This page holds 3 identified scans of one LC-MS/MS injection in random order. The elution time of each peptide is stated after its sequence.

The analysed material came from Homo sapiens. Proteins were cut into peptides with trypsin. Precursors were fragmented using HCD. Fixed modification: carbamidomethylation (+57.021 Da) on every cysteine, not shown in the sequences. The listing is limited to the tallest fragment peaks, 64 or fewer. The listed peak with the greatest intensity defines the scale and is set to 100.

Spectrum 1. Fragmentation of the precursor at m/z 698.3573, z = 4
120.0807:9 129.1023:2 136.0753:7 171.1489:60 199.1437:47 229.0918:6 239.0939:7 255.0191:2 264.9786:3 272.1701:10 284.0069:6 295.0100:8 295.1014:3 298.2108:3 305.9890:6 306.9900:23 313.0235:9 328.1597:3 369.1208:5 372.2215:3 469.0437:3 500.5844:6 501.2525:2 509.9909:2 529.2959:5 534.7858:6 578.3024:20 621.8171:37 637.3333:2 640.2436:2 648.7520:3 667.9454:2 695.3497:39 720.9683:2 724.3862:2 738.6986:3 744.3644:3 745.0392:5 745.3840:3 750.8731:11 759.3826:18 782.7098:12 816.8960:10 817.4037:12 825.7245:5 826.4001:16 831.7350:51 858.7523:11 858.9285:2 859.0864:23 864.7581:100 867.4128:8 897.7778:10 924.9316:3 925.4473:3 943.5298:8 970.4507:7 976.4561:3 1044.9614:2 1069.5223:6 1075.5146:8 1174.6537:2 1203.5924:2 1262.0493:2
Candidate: VVVFDRNLNTDQFSSGAQAPNAQRR
Confidence in the match: 0.99
Annotated peaks:
120.0807 9 imm. F
129.1023 2 n/a
136.0753 7 n/a
171.1489 60 a2
199.1437 47 b2
229.0918 6 n/a
239.0939 7 n/a
255.0191 2 n/a
264.9786 3 n/a
272.1701 10 n/a
284.0069 6 n/a
295.0100 8 n/a
295.1014 3 n/a
298.2108 3 b3
305.9890 6 n/a
306.9900 23 n/a
313.0235 9 n/a
328.1597 3 GAQA internal
369.1208 5 n/a
372.2215 3 n/a
469.0437 3 n/a
500.5844 6 n/a
501.2525 2 n/a
509.9909 2 n/a
529.2959 5 b9++
534.7858 6 y10++
578.3024 20 y11++
621.8171 37 y12++
637.3333 2 b11++
640.2436 2 n/a
648.7520 3 n/a
667.9454 2 n/a
695.3497 39 y13++
720.9683 2 n/a
724.3862 2 y6-NH3
738.6986 3 n/a
744.3644 3 y20+++
745.0392 5 n/a
745.3840 3 n/a
750.8731 11 y14-NH3++
759.3826 18 y14++
782.7098 12 y21+++
816.8960 10 y15++
817.4037 12 y15++ isotope
825.7245 5 n/a
826.4001 16 n/a
831.7350 51 y22+++
858.7523 11 n/a
858.9285 2 n/a
859.0864 23 n/a
864.7581 100 y23+++
867.4128 8 y16++
897.7778 10 y24+++
924.9316 3 n/a
925.4473 3 n/a
943.5298 8 b8
970.4507 7 n/a
976.4561 3 n/a
1044.9614 2 n/a
1069.5223 6 n/a
1075.5146 8 n/a
1174.6537 2 n/a
1203.5924 2 n/a
1262.0493 2 n/a
Retention time: 37.8 min

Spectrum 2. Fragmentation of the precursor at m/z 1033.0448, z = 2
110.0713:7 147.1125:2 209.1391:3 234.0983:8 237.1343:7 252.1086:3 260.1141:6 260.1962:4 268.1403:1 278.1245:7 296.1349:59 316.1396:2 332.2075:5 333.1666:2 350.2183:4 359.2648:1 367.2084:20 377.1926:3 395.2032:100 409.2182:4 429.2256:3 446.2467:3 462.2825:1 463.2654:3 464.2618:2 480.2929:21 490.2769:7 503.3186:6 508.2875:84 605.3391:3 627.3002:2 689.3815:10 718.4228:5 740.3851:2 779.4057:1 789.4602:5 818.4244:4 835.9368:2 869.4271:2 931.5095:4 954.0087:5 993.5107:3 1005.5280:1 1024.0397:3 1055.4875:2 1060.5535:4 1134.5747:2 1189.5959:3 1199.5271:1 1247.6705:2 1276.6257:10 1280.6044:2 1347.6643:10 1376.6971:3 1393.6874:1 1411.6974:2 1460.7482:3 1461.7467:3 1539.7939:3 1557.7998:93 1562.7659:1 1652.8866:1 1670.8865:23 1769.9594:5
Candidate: GTHVLPIASEELEGEGSVLK
Confidence in the match: 0.99
Annotated peaks:
110.0713 7 imm. H
147.1125 2 y1
209.1391 3 HV-CO internal
234.0983 8 n/a
237.1343 7 HV internal
252.1086 3 n/a
260.1141 6 n/a
260.1962 4 y2
268.1403 1 a3
278.1245 7 b3-H2O
296.1349 59 b3
316.1396 2 n/a
332.2075 5 n/a
333.1666 2 n/a
350.2183 4 HVL internal
359.2648 1 y3
367.2084 20 a4
377.1926 3 b4-H2O
395.2032 100 b4
409.2182 4 n/a
429.2256 3 n/a
446.2467 3 n/a
462.2825 1 n/a
463.2654 3 n/a
464.2618 2 n/a
480.2929 21 a5
490.2769 7 b5-H2O
503.3186 6 y5
508.2875 84 b5
605.3391 3 b6
627.3002 2 PIASEE internal
689.3815 10 y7
718.4228 5 b7
740.3851 2 n/a
779.4057 1 y15++
789.4602 5 b8
818.4244 4 y8
835.9368 2 y16++
869.4271 2 n/a
931.5095 4 y9
954.0087 5 y18++
993.5107 3 n/a
1005.5280 1 b10
1024.0397 3 p-H2O++
1055.4875 2 n/a
1060.5535 4 y10
1134.5747 2 b11
1189.5959 3 y11
1199.5271 1 n/a
1247.6705 2 b12
1276.6257 10 y12
1280.6044 2 n/a
1347.6643 10 y13
1376.6971 3 b13
1393.6874 1 n/a
1411.6974 2 n/a
1460.7482 3 y14
1461.7467 3 y14 isotope
1539.7939 3 y15-H2O
1557.7998 93 y15
1562.7659 1 b15
1652.8866 1 y16-H2O
1670.8865 23 y16
1769.9594 5 y17
Retention time: 42.6 min

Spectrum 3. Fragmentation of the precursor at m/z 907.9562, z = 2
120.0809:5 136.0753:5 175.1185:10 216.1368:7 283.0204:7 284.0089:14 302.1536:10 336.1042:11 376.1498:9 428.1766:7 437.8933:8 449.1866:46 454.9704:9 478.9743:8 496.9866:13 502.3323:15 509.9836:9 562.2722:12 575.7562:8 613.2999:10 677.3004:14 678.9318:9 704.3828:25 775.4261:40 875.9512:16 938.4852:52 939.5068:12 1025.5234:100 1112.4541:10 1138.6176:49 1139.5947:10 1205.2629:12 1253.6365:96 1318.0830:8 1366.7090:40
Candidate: LGMM[Oxidation]IDLSYASDTLIR
Confidence in the match: 0.95
Also possible: LGM[Oxidation]MIDLSYASDTLIR - 0.05
Positional isomers that this scan does not fully resolve.
Annotated peaks (best match):
120.0809 5 n/a
136.0753 5 imm. Y
175.1185 10 y1
216.1368 7 n/a
283.0204 7 n/a
284.0089 14 n/a
302.1536 10 b3
336.1042 11 GMM[Oxidation] internal
376.1498 9 M[Oxidation]ID internal
428.1766 7 n/a
437.8933 8 n/a
449.1866 46 b4
454.9704 9 n/a
478.9743 8 n/a
496.9866 13 n/a
502.3323 15 y4
509.9836 9 n/a
562.2722 12 b5
575.7562 8 n/a
613.2999 10 b6-CH4SO
677.3004 14 b6
678.9318 9 n/a
704.3828 25 y6
775.4261 40 y7
875.9512 16 p-CH4SO++
938.4852 52 y8
939.5068 12 n/a
1025.5234 100 y9
1112.4541 10 n/a
1138.6176 49 y10
1139.5947 10 n/a
1205.2629 12 n/a
1253.6365 96 y11
1318.0830 8 n/a
1366.7090 40 y12
Retention time: 50.4 min